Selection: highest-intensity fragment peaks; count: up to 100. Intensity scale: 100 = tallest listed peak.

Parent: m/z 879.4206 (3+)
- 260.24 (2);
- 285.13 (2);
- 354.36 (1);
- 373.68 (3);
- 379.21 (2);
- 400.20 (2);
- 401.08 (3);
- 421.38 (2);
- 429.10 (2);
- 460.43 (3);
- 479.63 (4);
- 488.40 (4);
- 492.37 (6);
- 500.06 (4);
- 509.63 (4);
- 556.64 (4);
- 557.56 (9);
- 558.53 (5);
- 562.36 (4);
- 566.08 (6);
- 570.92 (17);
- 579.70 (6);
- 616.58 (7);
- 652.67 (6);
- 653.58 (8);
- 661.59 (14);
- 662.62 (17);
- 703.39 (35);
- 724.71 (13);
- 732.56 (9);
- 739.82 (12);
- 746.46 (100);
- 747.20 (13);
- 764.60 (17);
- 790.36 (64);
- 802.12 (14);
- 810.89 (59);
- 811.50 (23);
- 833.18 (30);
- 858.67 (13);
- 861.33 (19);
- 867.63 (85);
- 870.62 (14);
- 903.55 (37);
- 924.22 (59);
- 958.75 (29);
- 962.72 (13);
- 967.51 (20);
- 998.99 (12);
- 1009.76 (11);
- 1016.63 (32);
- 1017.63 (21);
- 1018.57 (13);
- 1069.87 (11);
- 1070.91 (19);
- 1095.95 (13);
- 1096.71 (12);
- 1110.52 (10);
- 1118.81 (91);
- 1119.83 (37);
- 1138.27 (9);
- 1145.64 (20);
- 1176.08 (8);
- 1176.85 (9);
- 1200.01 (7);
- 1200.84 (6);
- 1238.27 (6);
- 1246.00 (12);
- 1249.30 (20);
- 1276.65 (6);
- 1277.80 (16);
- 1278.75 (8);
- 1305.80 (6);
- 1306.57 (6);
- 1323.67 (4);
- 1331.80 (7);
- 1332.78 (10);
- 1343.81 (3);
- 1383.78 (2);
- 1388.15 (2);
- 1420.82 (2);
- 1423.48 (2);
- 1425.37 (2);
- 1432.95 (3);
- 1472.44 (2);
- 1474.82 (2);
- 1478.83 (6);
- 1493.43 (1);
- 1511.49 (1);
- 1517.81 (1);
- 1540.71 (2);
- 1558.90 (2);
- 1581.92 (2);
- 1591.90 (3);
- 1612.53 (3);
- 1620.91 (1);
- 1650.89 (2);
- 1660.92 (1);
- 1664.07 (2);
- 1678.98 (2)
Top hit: NNGGGHLNH(+57.02)SLFWELLSPNSEEK (confidence 55%); else NNGGGH(+57.02)LNHSLFWELLSPNSEEK (confidence 15%)
Assignments, assuming the first: b13++ or b8-H2O at 746.46 | y18++ at 1118.81 | b15++ at 867.63 | y7 at 790.36 | b14++ at 810.89 | b16++ at 924.22 | y8 at 903.55 | y6 at 703.39 | y9 at 1016.63 | b17-H2O++ at 958.75 | y9 13C at 1017.63 | y10 at 1145.64 | b17++ at 967.51 | b11-H2O++ at 570.92 | b14-H2O++ at 802.12 | b15-H2O++ at 858.67 | b22++ at 1246.00 | y12++ at 739.82 | b12++ at 653.58 | y20++ at 1176.08 | y11 at 1331.80 | y4 at 492.37 | y12 at 1478.83 | b12 at 1305.80 | y13 at 1591.90 | b5 at 400.20 | y14 at 1678.98 | b14 at 1620.91

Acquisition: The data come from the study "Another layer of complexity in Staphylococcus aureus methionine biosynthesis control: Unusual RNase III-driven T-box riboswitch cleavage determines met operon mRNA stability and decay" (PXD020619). The sample under study is from Staphylococcus aureus subsp. aureus str. Newman. Sample conditions: strain: Newman; material: cells; medium: chemically defined medium without methionine; treatment: methionine addition after methionine deprivation; dose: 10 mM methionine. The digest was prepared with trypsin. The fragment scans are low resolution (about ±0.5 m/z).